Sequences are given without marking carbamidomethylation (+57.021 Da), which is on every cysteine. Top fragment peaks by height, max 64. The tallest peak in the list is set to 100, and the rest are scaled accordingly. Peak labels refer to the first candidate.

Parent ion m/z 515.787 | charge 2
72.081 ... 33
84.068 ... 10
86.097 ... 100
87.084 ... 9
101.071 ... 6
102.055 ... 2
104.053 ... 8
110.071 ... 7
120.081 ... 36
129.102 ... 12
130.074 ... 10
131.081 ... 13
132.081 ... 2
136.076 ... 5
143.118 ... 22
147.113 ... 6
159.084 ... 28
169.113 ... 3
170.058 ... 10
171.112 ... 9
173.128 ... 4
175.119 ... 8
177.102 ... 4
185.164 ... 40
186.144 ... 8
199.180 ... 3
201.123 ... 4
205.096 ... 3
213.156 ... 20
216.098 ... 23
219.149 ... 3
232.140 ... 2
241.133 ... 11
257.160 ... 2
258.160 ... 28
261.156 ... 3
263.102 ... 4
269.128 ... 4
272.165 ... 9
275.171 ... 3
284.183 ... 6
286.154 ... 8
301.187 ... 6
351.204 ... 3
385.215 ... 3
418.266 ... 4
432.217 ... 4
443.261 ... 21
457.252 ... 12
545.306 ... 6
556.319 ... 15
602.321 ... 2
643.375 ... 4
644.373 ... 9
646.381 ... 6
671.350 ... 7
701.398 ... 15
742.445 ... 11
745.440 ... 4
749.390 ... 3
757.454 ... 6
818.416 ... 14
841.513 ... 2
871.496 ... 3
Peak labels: y1 +R = 175.119; y4 +PNA = 457.252; y5 +V = 556.319; y6 +D = 671.350; y7 +F = 818.416; a2 = 185.164; internal FD = 263.102; Imm-V = 72.081; Imm-L/I = 86.097; Imm-F = 120.081
Peptide matches:
  VLFDVPNAR (0.99)
Modifications: none
Molecular formula: C47H75N13O13
Calculated monoisotopic mass: 1029.5607 Da
Explained intensity: 39%
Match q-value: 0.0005
Measured neutral mass: 1029.559 Da
Order not fixed by the main ion series: V1-L2, P6-A8
Another precursor seems to contribute: TGIIVLAEGR (2+), giving y2 = 232.140; y4 = 432.217; y5 = 545.306; y6 = 644.373; y7 = 757.454

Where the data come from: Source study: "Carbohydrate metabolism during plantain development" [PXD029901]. The biological material was derived from Musa AAB Group. Conditions of this sample: material: fruit pulp; extract: phenol extraction, ammonium acetate precipitation, tryptic digest. The protein sample was treated with trypsin for digestion. Acquired on Q Exactive.